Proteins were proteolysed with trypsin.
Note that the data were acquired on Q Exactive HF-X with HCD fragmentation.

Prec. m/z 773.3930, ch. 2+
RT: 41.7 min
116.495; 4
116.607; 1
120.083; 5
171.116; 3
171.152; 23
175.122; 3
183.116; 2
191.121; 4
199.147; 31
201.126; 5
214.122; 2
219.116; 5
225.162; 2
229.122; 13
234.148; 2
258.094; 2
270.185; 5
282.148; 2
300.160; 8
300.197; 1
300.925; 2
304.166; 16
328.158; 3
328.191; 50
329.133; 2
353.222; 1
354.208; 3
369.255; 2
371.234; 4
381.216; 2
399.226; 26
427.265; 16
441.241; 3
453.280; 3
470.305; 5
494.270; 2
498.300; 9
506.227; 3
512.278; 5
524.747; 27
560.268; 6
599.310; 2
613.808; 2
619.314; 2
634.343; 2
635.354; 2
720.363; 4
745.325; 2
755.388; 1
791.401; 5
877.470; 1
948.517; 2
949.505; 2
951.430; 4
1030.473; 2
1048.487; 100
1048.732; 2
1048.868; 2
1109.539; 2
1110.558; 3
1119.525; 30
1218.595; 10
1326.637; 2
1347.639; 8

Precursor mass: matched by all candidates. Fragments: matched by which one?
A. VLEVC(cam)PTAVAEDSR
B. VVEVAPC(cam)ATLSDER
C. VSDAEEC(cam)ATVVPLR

(B)
Matched b and y ions per candidate: 2 for A, 17 for B and 1 for C.

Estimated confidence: 99%
Ions assigned: {"VA internal": 171.116, "a2": 171.152, "y1": 175.122, "LS-H2O internal": 183.116, "b2": 199.147, "LS internal": 201.126, "VE internal": 229.122, "PC(cam) internal": 258.094, "EVA-H2O internal": 282.148, "EVA internal": 300.160, "a3": 300.197, "y2": 304.166, "b3": 328.191, "APC(cam) internal": 329.133, "VEVA internal": 399.226, "b4": 427.265, "a5": 470.305, "b5": 498.300, "y4": 506.227, "y9(2+)": 524.747, "y10(2+)": 560.268, "y5": 619.314, "y6": 720.363, "b7": 755.388, "y7": 791.401, "y8": 951.430, "y9-H2O": 1030.473, "y9": 1048.487, "y10": 1119.525, "y11": 1218.595, "y12": 1347.639}